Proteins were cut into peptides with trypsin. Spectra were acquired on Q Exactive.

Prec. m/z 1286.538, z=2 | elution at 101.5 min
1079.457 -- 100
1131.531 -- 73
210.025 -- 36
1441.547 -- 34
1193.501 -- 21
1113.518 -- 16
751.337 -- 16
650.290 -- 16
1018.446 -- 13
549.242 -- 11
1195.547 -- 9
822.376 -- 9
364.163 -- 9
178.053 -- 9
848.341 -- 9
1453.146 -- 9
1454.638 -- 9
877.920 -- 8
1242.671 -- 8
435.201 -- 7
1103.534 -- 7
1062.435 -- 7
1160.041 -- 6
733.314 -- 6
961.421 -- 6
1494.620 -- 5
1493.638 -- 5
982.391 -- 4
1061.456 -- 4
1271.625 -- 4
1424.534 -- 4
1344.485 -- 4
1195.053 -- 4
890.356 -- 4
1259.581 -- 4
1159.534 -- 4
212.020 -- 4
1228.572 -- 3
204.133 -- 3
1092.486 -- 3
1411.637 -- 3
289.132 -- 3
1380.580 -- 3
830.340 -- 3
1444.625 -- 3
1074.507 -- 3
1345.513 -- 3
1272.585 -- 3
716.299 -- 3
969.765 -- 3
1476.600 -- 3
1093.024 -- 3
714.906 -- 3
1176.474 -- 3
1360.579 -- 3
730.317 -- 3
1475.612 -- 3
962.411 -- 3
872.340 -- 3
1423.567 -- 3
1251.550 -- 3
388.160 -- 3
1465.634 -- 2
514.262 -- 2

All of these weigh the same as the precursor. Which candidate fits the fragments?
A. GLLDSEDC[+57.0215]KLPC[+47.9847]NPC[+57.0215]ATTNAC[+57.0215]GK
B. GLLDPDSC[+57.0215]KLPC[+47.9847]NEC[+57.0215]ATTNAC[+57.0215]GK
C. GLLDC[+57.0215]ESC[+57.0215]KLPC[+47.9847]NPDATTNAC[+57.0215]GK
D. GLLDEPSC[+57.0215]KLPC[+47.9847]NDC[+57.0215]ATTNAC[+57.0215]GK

Result: A, GLLDSEDC[+57.0215]KLPC[+47.9847]NPC[+57.0215]ATTNAC[+57.0215]GK. Count of matched b and y ions: 16 for A, 8 for B, 7 for C and 8 for D.

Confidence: 90%
Identified fragments: {"204.133": "y2+", "289.132": "C[+57.0215]K internal", "364.163": "y3+", "435.201": "y4+", "549.242": "y5+", "650.290": "y6+", "730.317": "b7+", "751.337": "y7+", "822.376": "y8+", "872.340": "b8-H2O+", "890.356": "b8+", "1018.446": "b9+", "1061.456": "y10-H2O+", "1062.435": "y10-NH3+", "1079.457": "y10+", "1103.534": "a10+", "1113.518": "b10-H2O+", "1131.531": "b10+", "1176.474": "y11-NH3+", "1193.501": "y11+", "1228.572": "b11+", "1344.485": "y12+", "1424.534": "y13-NH3+", "1441.547": "y13+", "1475.612": "b13-H2O+", "1476.600": "b13-NH3+"}